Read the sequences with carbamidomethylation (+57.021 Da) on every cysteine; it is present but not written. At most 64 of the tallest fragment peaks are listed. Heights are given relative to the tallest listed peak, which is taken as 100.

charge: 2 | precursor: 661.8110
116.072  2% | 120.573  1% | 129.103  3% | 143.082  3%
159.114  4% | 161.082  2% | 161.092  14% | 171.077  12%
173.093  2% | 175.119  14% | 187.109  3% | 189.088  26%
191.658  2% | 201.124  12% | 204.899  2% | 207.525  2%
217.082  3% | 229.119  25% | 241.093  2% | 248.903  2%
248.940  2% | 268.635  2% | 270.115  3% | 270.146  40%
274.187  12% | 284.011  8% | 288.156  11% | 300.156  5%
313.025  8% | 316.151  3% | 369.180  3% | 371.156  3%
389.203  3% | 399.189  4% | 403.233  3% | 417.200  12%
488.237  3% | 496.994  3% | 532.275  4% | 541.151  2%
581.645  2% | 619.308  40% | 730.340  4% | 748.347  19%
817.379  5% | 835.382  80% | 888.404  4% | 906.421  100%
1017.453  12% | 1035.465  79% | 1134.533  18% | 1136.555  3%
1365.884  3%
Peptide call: TSVEASESEEVR
Est. probability: 99%
Not ruled out: -
PTMs: none | Elemental formula: C52H87N15O25 | Calculated mass: 1321.5998 Da | Mass error: +5.8 ppm | Matched intensity: 90% | Backbone bonds with an ion: 10 of 11 | From protein: Calpain small subunit 2 (CAPNS2, Q96L46)
Peak identities:
116.072  2% [n/a] | 120.573  1% [n/a] | 129.103  3% [n/a] | 143.082  3% [n/a]
159.114  4% [internal-SV-CO] | 161.082  2% [n/a] | 161.092  14% [a2] | 171.077  12% [b2-H2O]
173.093  2% [n/a] | 175.119  14% [y1] | 187.109  3% [internal-SV] | 189.088  26% [b2]
191.658  2% [n/a] | 201.124  12% [internal-VE-CO] | 204.899  2% [n/a] | 207.525  2% [n/a]
217.082  3% [internal-SE] | 229.119  25% [internal-VE] | 241.093  2% [n/a] | 248.903  2% [n/a]
248.940  2% [n/a] | 268.635  2% [n/a] | 270.115  3% [n/a] | 270.146  40% [b3-H2O]
274.187  12% [y2] | 284.011  8% [n/a] | 288.156  11% [b3] | 300.156  5% [internal-VEA]
313.025  8% [n/a] | 316.151  3% [internal-SVE] | 369.180  3% [n/a] | 371.156  3% [n/a]
389.203  3% [a4] | 399.189  4% [b4-H2O] | 403.233  3% [y3] | 417.200  12% [b4]
488.237  3% [b5] | 496.994  3% [n/a] | 532.275  4% [y4] | 541.151  2% [n/a]
581.645  2% [n/a] | 619.308  40% [y5] | 730.340  4% [y6-H2O] | 748.347  19% [y6]
817.379  5% [y7-H2O] | 835.382  80% [y7] | 888.404  4% [y8-H2O] | 906.421  100% [y8]
1017.453  12% [y9-H2O] | 1035.465  79% [y9] | 1134.533  18% [y10] | 1136.555  3% [n/a]
1365.884  3% [n/a]

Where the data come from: Sample from Homo sapiens. The fragments were produced by HCD.